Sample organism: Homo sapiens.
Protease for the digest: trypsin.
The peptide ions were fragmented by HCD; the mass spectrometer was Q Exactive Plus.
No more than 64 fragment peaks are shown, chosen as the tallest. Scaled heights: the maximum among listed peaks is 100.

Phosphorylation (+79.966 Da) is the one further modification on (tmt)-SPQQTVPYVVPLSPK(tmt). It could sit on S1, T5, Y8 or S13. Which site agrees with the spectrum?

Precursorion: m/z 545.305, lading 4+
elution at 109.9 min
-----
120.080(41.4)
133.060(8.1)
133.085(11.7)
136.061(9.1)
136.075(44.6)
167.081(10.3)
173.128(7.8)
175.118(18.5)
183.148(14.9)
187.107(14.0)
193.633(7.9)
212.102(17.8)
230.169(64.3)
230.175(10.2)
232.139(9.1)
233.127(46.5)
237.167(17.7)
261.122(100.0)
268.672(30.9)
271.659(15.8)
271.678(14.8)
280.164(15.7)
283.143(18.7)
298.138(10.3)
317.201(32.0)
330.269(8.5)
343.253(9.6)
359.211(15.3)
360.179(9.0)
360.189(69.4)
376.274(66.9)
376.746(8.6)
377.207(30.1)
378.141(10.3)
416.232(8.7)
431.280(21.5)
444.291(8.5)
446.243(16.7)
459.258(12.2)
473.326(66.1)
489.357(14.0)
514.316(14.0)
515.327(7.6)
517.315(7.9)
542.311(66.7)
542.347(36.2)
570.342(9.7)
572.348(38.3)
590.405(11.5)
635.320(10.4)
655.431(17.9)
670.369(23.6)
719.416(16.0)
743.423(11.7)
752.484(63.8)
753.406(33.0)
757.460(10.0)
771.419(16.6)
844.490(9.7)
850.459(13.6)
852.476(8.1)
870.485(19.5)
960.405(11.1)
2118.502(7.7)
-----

So it is S13: (tmt)-SPQQTVPYVVPLS(ph)PK(tmt). The modification must be on S13, not on Y8, to fit y4++ at 377.207 and y5+ at 850.459. What is seen for y4++ at 377.207, b5+ at 771.419 and b6+ at 870.485 fits S13 and does not fit T5. The ions b1+ at 317.201, y4++ at 377.207 and b3+ at 542.311 fit S13 and not S1.

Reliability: almost certain
Peak labels: 136.075 is Imm-Y | 230.169 is intact tag | 233.127 is internal-PY-CO | 237.167 is y2++ | 261.122 is internal-PY | 271.678 is y3-H3PO4++ | 317.201 is b1+ | 360.189 is internal-VPY | 376.274 is y1+ | 376.746 is y5-H3PO4++ | 377.207 is y4++ | 378.141 is internal-PLS(ph) | 459.258 is internal-VPYV | 473.326 is y2+ | 514.316 is a3+ | 542.311 is b3+ | 542.347 is y3-H3PO4+ | 655.431 is y4-H3PO4+ | 670.369 is b4+ | 743.423 is a5+ | 752.484 is y5-H3PO4+ | 753.406 is y4+ | 771.419 is b5+ | 850.459 is y5+ | 852.476 is b6-H2O+ | 870.485 is b6+